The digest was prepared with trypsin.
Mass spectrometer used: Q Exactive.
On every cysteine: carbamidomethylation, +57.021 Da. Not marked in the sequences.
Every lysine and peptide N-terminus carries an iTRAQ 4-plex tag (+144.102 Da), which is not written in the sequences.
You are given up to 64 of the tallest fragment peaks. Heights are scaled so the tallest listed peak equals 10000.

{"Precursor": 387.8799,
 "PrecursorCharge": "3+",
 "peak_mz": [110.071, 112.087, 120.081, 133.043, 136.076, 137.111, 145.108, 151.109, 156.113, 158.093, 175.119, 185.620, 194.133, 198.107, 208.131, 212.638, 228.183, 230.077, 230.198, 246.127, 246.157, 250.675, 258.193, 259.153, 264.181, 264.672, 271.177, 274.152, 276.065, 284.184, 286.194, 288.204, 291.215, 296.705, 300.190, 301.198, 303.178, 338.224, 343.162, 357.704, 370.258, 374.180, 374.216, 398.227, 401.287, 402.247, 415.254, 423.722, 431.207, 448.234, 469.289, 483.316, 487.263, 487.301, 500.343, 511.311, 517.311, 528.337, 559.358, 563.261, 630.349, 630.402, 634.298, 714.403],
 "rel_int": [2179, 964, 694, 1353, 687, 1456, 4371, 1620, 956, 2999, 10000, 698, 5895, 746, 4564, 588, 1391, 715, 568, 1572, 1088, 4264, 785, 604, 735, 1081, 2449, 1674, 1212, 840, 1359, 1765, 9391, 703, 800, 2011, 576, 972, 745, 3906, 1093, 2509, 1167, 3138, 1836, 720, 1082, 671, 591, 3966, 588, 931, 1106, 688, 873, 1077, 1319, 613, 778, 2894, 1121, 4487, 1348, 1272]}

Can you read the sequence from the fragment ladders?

The precursor appears at m/z 387.8799 with charge 3+; its neutral mass is 1160.618 Da.

Start at 19.018 (water plus a proton) and follow the y series from the C-terminus:
y1 175.119: +156.101 = R
y2 288.204: +113.085 = L/I
y3 448.234: +160.030 = C(+57.02)
y4 563.261: +115.027 = D
y5 634.298: +71.037 = A
From the final y ion to the whole peptide (MH+): 527.33 = a stretch that the mass alone does not identify

Here is the b series, read from the N-terminus and starting from a proton (1.007):
b2 415.254: +414.247 = a gap (could be N + R, after taking off the terminal +144.10, in either order)
b3 528.337: +113.083 = L/I
b? 714.403: +186.066 = a gap (could be W, or A + D, or E + G, in either order)
Gap between the last b ion and the whole peptide (MH+, less water): 429.21 = a stretch that the mass alone does not identify

Putting the steps together: [414.247]LADCLR. This is not a full sequence. Any L could be I.

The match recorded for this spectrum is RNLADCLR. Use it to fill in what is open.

414.247: [iTRAQ4plex]-RN, 414.246 by calculation
Whole peptide: calculated 1160.621 Da, measured 1160.618.

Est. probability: 0.99
Ion assignments: imm R-NH3 (112.087) | imm C(cam) (133.043) | tag ion (145.108) | b1++ (151.109) | y1-NH3 (158.093) | y1 (175.119) | b2++ (208.131) | b3++ (264.672) | y2-NH3 (271.177) | y2 (288.204) | b4++ (300.190) | b5++ (357.704) | b2-NH3 (398.227) | b2 (415.254) | y3-NH3 (431.207) | y3 (448.234) | a3 (500.343) | b3-NH3 (511.311) | b3 (528.337) | y4 (563.261) | y5 (634.298) | b5 (714.403)